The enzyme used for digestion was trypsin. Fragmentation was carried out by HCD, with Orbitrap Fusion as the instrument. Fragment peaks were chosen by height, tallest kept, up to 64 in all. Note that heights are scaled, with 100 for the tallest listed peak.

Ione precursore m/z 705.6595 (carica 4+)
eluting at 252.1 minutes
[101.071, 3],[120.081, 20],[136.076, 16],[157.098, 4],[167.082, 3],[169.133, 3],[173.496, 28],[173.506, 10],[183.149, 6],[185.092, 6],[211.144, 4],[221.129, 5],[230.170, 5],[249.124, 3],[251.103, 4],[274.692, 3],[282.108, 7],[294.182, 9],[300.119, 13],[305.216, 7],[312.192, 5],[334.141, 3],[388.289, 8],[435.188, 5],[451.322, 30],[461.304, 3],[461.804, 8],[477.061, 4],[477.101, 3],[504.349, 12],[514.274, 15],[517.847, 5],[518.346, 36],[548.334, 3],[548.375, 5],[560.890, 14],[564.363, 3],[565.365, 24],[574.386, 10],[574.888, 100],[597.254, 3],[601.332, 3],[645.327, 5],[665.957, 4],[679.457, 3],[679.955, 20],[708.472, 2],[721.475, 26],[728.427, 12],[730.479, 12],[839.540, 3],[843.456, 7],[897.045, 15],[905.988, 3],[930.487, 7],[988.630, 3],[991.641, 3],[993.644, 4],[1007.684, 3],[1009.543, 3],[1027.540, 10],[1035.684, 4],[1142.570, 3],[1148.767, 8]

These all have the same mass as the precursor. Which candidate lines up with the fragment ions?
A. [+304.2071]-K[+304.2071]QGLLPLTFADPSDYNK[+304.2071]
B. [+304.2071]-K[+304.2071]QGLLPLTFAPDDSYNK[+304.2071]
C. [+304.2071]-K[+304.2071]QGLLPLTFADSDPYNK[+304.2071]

[+304.2071]-K[+304.2071]QGLLPLTFADPSDYNK[+304.2071], option A. Match counts for b and y ions: 17 for A, 13 for B and 15 for C.

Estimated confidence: 99%
Labelled peaks:
* 101.071 = imm. Q
* 120.081 = imm. F
* 136.076 = imm. Y
* 157.098 = internal-PS-CO
* 167.082 = internal-PS-H2O
* 183.149 = internal-LP-CO
* 185.092 = internal-PS
* 211.144 = internal-LP
* 221.129 = internal-TF-CO
* 249.124 = internal-TF
* 282.108 = internal-DPS-H2O
* 294.182 = internal-PLT-H2O
* 300.119 = internal-DPS
* 305.216 = intact tag
* 312.192 = internal-PLT
* 334.141 = internal-FAD
* 435.188 = internal-TFAD
* 451.322 = y_1
* 461.804 = b_3++
* 514.274 = y_6++
* 518.346 = b_4++
* 548.334 = y_2-NH3
* 565.365 = y_2
* 574.888 = b_5++
* 645.327 = internal-PLTFAD
* 679.955 = b_7++
* 721.475 = b_8-H2O++
* 728.427 = y_3
* 730.479 = b_8++
* 839.540 = b_10++
* 843.456 = y_4
* 897.045 = b_11++
* 930.487 = y_5
* 1007.684 = a_4
* 1027.540 = y_6
* 1035.684 = b_4
* 1142.570 = y_7
* 1148.767 = b_5